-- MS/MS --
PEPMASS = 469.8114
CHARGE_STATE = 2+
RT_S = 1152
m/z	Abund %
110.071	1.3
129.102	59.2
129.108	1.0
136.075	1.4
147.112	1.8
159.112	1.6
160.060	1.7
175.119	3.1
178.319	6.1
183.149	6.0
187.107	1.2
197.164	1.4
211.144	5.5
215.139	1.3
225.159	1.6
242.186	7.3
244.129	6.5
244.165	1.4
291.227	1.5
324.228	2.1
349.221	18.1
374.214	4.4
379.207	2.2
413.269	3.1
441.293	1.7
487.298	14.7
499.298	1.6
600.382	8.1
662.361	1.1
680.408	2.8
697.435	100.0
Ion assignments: 175.119: y1, 374.214: y3, 487.298: y4, 600.382: y5, 697.435: y6, 349.221: y6^2, 413.269: y7^2, 242.186: b2, 680.408: y6-NH3, 225.159: b2-NH3, 183.149: internal PL-CO, 211.144: internal PL, 324.228: internal PLL
Call: LKPLLAQR (confidence 0.90) / LKPLIAQR (confidence 0.10)
Modifications: none | Theoretical neutral mass: 937.6073 Da | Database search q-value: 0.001 | Measured neutral mass: 937.608 Da | Order not shown by the fragments: A6-Q7

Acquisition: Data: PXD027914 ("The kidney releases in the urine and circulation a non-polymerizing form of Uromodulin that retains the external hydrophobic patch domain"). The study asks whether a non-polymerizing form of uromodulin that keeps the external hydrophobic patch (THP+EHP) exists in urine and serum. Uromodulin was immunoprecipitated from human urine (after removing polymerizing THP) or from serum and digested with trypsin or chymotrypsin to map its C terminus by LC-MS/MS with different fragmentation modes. Conditions of this sample: organism: Homo sapiens; method: Orbitrap Fusion Lumos, trypsin digest, EThcD. The protease here was trypsin. Fragmented using HCD.